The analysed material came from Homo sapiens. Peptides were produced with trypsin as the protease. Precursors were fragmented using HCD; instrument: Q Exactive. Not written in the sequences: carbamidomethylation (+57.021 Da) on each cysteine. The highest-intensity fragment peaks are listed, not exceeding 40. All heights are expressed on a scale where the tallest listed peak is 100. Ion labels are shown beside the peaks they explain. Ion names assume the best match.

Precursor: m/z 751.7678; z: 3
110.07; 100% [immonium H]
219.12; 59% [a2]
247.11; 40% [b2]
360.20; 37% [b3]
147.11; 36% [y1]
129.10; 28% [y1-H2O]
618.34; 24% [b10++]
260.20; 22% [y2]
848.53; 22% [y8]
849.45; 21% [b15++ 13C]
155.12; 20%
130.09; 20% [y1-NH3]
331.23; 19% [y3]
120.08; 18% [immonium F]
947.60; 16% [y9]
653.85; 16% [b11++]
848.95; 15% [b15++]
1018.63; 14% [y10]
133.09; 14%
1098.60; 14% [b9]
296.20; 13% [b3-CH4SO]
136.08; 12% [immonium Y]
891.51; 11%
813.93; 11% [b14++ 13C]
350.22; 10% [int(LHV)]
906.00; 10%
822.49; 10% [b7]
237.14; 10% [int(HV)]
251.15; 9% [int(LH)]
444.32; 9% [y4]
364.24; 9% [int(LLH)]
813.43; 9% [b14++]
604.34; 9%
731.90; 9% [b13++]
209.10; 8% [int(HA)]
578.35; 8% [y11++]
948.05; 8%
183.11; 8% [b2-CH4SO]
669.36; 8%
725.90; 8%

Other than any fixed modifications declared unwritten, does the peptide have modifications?
Yes, as follows: oxidation on M1.

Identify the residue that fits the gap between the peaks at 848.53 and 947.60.
Gap: 99.07 | Match: valine (V) | Residue mass: 99.07

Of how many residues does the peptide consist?
Number of residues: 20.

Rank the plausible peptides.
M(ox)VLLHVLFEHAVGYALLALK
Reliability: secure, 99%

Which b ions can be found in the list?
b2, b3, b7, b9, b10, b11, b13, b14 and b15.

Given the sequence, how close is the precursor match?
Taking 751.7658 as the calculated m/z, the error equals +2.7 ppm.

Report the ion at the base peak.
For m/z 110.07, the assignment is immonium H: the immonium ion of histidine.

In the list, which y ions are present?
y1, y2, y3, y4, y8, y9, y10 and y11.